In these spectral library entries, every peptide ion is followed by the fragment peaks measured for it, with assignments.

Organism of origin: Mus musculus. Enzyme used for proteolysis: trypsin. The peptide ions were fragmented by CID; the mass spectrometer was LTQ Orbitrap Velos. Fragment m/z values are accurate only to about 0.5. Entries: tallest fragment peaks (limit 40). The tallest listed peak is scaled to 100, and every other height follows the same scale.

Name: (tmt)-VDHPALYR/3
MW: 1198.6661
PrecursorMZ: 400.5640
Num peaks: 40
141.13 2
169.13 3
175.14 2 y_1
249.16 4
277.20 10
282.14 3
291.15 9 b_3++ or y_7+++
310.23 100 y_5++
338.19 2 y_2
339.65 2
343.28 2
356.54 2
361.27 4
369.80 2
372.08 2
375.32 6 b_5++
376.31 3
377.51 5
378.51 7
379.46 7
380.69 3
383.13 4
384.18 2
385.54 6
386.35 2
388.82 3
391.52 7
392.41 6
394.57 30 prec-H2O+++
444.30 12 b_2
451.25 15 y_3
474.17 2
522.33 11 y_4
523.27 10
524.35 4
553.42 3 a_3
563.29 7 b_3-H2O
581.33 49 b_3
582.28 5 b_3 iso1
619.31 12 y_5
Confidence: very strong, 99%

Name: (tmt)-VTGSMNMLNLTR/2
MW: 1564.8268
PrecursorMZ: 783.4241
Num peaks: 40
230.13 10
301.25 11 a_1
329.16 25 b_1
430.31 10 b_2
475.75 8
486.33 8
503.30 8 y_4
574.42 12 b_4
646.08 14
705.41 7 b_5
743.65 22
752.33 7
761.36 36
762.29 12
765.59 9
774.62 35 prec-H2O++
775.42 7
819.43 25 b_6
846.51 11
861.43 9 y_7
950.40 32 b_7
951.32 8 b_7 iso1
992.46 9 y_8
1063.44 29 b_8
1079.47 10 y_9
1136.46 33 y_10
1137.47 9 y_10 iso1
1177.52 20 b_9
1237.53 100 y_11
1238.54 21 y_11 iso1
1239.53 14
1290.58 17 b_10
1336.56 15
1391.58 16 b_11
1407.62 15
1408.56 33
1409.67 25
1410.58 26
1411.63 32
1412.63 13
Confidence: very strong, 99%

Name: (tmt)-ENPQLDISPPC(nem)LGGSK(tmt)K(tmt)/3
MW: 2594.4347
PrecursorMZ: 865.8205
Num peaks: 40
473.29 14 b_2
686.95 9 y_8++
698.35 8 b_4
735.47 100 y_9++
736.58 12
779.10 19 y_10++
799.22 9
802.25 33
808.34 35
821.01 7
835.66 45 y_11++
836.46 9
842.31 6
843.48 16
844.33 6
845.34 7
850.38 6
853.76 17
857.95 6
918.85 7
926.45 30 b_6
927.46 8 b_6 iso1
934.60 10 y_5
942.44 11
987.34 7
996.87 15
1009.56 8
1039.54 14 b_7
1061.99 15 y_15++
1062.75 8
1108.56 8 b_8-H2O
1119.10 8 y_16++
1126.50 44 b_8
1127.51 7 b_8 iso1
1219.42 24
1220.26 15
1221.02 9
1221.74 7
1372.78 9 y_8
1469.79 14 y_9
Confidence: very strong, 99%

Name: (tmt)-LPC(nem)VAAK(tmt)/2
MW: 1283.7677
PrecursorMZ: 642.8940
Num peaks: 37
230.16 22
315.23 13 a_1
326.22 1
343.25 32 b_1
344.22 2
376.32 4 y_1
447.30 5 y_2
471.73 2 y_6++
518.28 8 y_3
563.41 2
617.47 3 y_4
620.74 1
628.66 1
631.20 2
633.91 4 prec-H2O++
668.40 2
739.41 1
767.39 4 b_4
778.36 1
783.60 1
838.53 3 b_5
845.44 2 y_5
849.51 1
886.75 1
909.48 2 b_6
941.77 2
942.52 100 y_6
943.49 13 y_6 iso1
944.53 2
1055.57 5
1110.54 1
1126.56 4
1127.58 8
1128.57 4
1129.52 6
1130.52 8
1131.49 1
Confidence: very strong, 99%